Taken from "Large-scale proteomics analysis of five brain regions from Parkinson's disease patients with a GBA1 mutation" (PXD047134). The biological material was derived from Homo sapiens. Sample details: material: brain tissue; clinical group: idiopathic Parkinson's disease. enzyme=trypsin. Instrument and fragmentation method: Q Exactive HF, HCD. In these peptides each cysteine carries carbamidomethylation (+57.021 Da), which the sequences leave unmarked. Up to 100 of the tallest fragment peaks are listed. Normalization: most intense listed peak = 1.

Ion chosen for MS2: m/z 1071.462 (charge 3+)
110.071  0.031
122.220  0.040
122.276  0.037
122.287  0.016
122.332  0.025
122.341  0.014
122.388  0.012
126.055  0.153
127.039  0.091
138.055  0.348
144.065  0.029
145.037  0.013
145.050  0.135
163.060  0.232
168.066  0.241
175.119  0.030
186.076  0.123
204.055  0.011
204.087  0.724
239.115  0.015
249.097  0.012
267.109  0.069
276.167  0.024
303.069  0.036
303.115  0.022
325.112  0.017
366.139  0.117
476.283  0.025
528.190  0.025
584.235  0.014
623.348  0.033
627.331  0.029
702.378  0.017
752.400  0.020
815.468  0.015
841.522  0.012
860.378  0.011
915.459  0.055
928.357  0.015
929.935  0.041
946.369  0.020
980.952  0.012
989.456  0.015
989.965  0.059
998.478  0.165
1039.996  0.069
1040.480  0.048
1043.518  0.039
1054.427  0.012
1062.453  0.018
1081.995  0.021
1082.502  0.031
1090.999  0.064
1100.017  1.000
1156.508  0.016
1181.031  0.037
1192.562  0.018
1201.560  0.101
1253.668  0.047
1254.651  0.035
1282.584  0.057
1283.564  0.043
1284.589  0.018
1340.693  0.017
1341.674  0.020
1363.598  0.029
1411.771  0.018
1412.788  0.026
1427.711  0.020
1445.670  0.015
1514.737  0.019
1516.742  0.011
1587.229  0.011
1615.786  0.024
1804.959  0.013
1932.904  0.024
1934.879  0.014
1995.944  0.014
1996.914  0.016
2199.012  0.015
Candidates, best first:
1. HEN(HexNAc2Hex5)TSSSPIQYEFSLTR - 0.90
Formula: C132H206N26O66
Calculated monoisotopic mass: 3211.3562 Da
Bond coverage: 14 of 16
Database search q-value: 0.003
Order not shown by the fragments: P8-I9, S14-L15
Peak identities: 1100.02 [Y1++], 204.09 [oxonium HexNAc], 138.06 [oxonium HexNAc fragment], 168.07 [oxonium HexNAc-2H2O], 998.48 [Y0++], 186.08 [oxonium HexNAc-H2O], 366.14 [oxonium HexHexNAc], 1201.56 [Y2++], 267.11 [b2], 1282.58 [Y3++], 915.46 [y7], 1253.67 [y10], 929.94 [y16++], 1043.52 [y8], 623.35 [y5], 110.07 [immonium H], 175.12 [y1], 627.33 [y10++], 1363.60 [Y4++], 144.07 [oxonium HexNAc fragment], 528.19 [oxonium Hex2HexNAc], 476.28 [y4], 1615.79 [y14], 276.17 [y2], 1427.71 [y12], 752.40 [y6], 1514.74 [y13], 1340.69 [y11], 239.12 [a2], 2199.01 [Y1], 1995.94 [Y0], 249.10 [b2-H2O]